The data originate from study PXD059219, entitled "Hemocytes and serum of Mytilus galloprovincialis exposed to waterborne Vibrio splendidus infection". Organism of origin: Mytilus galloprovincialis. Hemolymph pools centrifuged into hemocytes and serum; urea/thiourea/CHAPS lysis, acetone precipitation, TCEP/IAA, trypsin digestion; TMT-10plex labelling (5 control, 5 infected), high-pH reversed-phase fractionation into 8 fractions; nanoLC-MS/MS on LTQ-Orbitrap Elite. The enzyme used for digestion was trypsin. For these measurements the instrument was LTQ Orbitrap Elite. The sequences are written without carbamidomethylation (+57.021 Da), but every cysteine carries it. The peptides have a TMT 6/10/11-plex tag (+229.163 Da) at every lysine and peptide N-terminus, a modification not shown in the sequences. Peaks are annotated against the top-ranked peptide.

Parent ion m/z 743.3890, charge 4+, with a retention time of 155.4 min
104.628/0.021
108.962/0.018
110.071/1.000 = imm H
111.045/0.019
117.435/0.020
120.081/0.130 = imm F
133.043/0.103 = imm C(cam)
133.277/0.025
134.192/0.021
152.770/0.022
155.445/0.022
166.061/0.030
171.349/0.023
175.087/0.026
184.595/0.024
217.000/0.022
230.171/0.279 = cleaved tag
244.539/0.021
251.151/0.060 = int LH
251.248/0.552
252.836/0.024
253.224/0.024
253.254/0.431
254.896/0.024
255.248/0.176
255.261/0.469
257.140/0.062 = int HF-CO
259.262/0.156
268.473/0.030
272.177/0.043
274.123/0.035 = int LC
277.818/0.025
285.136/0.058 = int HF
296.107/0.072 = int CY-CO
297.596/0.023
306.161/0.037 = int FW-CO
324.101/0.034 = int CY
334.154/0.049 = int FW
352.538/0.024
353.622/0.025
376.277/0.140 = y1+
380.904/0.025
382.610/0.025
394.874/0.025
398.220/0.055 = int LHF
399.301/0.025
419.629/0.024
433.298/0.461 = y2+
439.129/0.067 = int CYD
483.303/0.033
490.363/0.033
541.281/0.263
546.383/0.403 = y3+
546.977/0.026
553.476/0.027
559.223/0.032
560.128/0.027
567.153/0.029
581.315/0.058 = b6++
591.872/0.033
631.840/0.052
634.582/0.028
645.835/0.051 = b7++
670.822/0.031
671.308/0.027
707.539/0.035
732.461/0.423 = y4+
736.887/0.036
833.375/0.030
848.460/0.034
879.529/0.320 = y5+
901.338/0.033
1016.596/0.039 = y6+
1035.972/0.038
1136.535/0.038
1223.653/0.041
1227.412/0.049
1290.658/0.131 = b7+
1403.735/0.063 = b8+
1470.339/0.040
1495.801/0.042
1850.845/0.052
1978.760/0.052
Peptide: KNEDSEELCYDLHFWIGK - 99%
Molecular formula: C126[13C]12H207N28[15N]3O39S
Monoisotopic mass: 2969.5202 Da
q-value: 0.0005
Organism: Mytilus galloprovincialis